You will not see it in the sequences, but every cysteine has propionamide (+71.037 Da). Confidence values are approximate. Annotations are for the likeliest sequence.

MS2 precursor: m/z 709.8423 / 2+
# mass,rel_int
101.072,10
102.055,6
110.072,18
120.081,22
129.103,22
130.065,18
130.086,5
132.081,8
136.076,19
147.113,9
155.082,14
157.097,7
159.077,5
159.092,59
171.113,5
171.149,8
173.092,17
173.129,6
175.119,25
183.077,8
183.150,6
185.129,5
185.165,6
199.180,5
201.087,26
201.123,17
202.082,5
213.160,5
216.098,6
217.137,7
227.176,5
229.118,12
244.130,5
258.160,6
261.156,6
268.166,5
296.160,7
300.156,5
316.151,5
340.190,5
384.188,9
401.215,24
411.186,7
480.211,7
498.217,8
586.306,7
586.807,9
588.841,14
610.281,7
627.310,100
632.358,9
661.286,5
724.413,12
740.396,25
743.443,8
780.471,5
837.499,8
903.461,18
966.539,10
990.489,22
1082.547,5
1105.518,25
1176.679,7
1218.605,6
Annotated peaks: {"y1 +R": 175.119, "y3 +PE": 401.215, "y5 +PE": 627.310, "y6 +I": 740.396, "y7 +Y": 903.461, "y8 +S": 990.489, "y9 +D": 1105.518, "y10 +L": 1218.605, "b2 +EA": 201.087, "y3-NH3": 384.188, "y5-NH3": 610.281, "b2-H2O": 183.077, "b3-H2O": 296.160, "b4-H2O": 411.186, "b5-H2O": 498.217, "b6-H2O": 661.286, "a1": 102.055, "a2": 173.092, "int. AL": 185.129, "int. LD-CO": 201.123, "int. LD": 229.118, "int. ALD": 300.156, "int. LDS": 316.151, "int. IPE": 340.190, "imm(Y)": 136.076}
Candidate: EALDSYIPEPER
Confidence: 99%
Molecular formula: C62H95N15O23; Calculated monoisotopic mass: 1417.6725 Da; Error: -1.7 ppm; Matched intensity: 52%; Backbone bonds with an ion: 8 of 11; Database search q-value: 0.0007; Precursor neutral mass: 1417.670 Da; Peptide ends: one end was not made by the enzyme

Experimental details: The digesting enzyme was trypsin. Spectra were acquired on Q Exactive.